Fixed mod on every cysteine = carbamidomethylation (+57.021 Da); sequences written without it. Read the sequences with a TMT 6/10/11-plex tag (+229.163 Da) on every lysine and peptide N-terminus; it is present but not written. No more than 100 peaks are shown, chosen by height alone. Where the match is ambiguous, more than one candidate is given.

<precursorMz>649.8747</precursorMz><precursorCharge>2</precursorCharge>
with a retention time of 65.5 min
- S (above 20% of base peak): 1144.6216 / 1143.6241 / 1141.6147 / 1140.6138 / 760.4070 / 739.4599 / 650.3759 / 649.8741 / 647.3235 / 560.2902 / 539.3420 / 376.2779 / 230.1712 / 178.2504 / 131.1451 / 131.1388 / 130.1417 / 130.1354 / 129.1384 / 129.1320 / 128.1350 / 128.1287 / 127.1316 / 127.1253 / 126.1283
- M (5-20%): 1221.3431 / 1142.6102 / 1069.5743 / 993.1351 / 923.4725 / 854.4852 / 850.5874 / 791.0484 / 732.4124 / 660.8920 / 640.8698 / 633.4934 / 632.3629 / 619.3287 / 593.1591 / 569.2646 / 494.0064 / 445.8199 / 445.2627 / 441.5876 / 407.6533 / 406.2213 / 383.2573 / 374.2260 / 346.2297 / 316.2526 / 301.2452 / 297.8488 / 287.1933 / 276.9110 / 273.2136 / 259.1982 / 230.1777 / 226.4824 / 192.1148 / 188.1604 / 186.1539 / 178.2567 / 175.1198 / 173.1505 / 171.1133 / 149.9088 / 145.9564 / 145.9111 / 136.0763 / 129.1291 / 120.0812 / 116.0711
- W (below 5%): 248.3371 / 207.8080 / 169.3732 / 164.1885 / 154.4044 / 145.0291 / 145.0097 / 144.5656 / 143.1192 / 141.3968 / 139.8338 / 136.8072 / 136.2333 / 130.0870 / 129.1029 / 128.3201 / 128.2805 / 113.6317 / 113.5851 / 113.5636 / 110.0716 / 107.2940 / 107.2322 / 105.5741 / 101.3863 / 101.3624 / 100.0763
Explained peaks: 376.2779 [y1], 539.3420 [y2], 739.4599 [y4], 854.4852 [y5], 287.1933 [b1], 374.2260 [b2], 445.2627 [b3], 560.2902 [b4], 647.3235 [b5], 760.4070 [b6], 923.4725 [b7], 259.1982 [a1], 346.2297 [a2], 619.3287 [a5], 732.4124 [a6], 640.8698 [parent-H2O²⁺], 649.8741 [parent²⁺], 136.0763 [immonium Y], 230.1712 [cleaved tag], 126.1283 [reporter], 127.1253 [reporter], 127.1316 [reporter], 128.1287 [reporter], 128.1350 [reporter], 129.1291 [reporter], 129.1320 [reporter], 129.1384 [reporter], 130.1354 [reporter], 130.1417 [reporter], 131.1388 [reporter], 131.1451 [reporter], 650.3759 [parent²⁺ isotope]
Match: GSADSIYK (very strong)
Modifications: only the fixed ones
Molecular formula: C52[13C]8H97N11[15N]2O18
Precursor error: +5.0 ppm
Matched intensity: 70%
Cleavages seen: 7 of 7
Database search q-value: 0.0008
Organism: Desulfitobacterium hafniense
Neutral mass: 1297.735 Da
Order taken from the database: none

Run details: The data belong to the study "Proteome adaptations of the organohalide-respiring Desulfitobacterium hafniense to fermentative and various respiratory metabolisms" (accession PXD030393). Material from Desulfitobacterium hafniense DCB-2 was analysed. Recorded for this sample: strain: DCB-2; material: cells; extract: OFF-Gel peptide fraction; fraction: 06. The protease used was trypsin. Acquisition details: instrument Orbitrap Fusion Lumos, fragmentation HCD.